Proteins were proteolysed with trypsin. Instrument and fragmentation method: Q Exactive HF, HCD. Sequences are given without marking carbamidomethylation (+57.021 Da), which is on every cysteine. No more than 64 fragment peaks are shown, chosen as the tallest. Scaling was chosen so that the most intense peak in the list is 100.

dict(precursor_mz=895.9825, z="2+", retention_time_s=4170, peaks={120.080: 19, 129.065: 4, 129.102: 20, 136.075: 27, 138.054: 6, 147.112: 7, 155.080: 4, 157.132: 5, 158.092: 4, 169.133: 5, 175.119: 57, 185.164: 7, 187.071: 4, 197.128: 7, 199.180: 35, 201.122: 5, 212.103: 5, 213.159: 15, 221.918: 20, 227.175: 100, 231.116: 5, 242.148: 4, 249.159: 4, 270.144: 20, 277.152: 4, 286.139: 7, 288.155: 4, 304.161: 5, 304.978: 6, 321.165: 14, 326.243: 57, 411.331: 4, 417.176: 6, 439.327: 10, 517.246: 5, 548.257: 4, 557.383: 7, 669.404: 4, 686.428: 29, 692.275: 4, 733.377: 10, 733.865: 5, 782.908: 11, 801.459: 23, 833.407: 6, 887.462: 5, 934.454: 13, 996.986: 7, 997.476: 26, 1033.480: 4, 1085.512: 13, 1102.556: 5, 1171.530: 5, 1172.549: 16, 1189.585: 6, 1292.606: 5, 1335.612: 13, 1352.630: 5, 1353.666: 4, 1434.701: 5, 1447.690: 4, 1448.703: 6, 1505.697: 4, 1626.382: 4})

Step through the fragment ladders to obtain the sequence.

The precursor appears at m/z 895.9825 with charge 2+; its neutral mass is 1789.950 Da.

y series, read from the C-terminus, beginning at water plus a proton (19.018):
y1 175.119: +156.101 = R
y(n) 557.383: +382.264 = an unread stretch
y(n) 686.428: +129.045 = E
y(n) 801.459: +115.031 = D
y(n) 1102.556: +301.097 = tentatively D + W, order unknown
y(n) 1189.585: +87.029 = S
y(n) 1352.630: +163.045 = Y
Intact peptide (MH+) less the final y ion: 438.33 = an unread stretch

b series (read from the N-terminus; start 1.007, a proton):
b2 227.175: +226.168 = tentatively L/I + L/I
b3 326.243: +99.068 = V
b4 439.327: +113.084 = L/I

Partial sequence: [226.168 Da]VLYS[301.097 Da]DE[382.264 Da]R. Mass does not tell L from I, so L stands for either.

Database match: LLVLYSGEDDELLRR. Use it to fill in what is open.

- LL: calculated 226.168, observed 226.168
- GED: calculated 301.091, observed 301.097
- LLR: calculated 382.269, observed 382.264
Calculated mass 1789.957 Da; observed 1789.950 Da.

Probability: 0.99
Peak identities: imm(Y) at 136.075, y1-NH3 at 158.092, y1 at 175.119, int. LV-CO at 185.164, int. GE at 187.071, a2 at 199.180, int. LV at 213.159, b2 at 227.175, int. LY-CO at 249.159, int. LY at 277.152, b3 at 326.243, a4 at 411.331, b4 at 439.327, y4 at 557.383, y5-NH3 at 669.404, y5 at 686.428, y12 2+ at 733.377, y13 2+ at 782.908, y6 at 801.459, p-NH3 2+ at 887.462, y9-NH3 at 1085.512, y9 at 1102.556, y10-NH3 at 1172.549, y10 at 1189.585, y11-NH3 at 1335.612, y11 at 1352.630, y12-H2O at 1447.690, y12-NH3 at 1448.703